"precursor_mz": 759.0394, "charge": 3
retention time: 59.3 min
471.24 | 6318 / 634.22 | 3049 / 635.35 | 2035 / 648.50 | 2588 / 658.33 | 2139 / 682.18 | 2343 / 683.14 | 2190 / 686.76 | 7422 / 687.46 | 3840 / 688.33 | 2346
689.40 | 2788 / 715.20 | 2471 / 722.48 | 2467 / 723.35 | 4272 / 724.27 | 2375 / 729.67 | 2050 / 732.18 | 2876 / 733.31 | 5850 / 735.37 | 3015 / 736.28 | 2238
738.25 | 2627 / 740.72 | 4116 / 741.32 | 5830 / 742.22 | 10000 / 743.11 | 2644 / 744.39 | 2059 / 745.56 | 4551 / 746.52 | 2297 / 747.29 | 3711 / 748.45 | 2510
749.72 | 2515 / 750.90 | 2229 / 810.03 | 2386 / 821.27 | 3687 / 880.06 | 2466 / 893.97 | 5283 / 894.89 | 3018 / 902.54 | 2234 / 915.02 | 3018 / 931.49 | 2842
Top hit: LSC[+57.0215]LGQQINYEAYTYPVQK, strong, 90%
Precursor error: -1.2 ppm | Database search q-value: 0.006
Interpreted peaks: 471.24 = y4 | 634.22 = y5 | 735.37 = y6 | 689.40 = b12^2 | 821.27 = b14^2 | 893.97 = b15-18^2

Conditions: Protease used: trypsin. These are CID spectra. Fragment masses are of low resolution, good to about 0.5 m/z.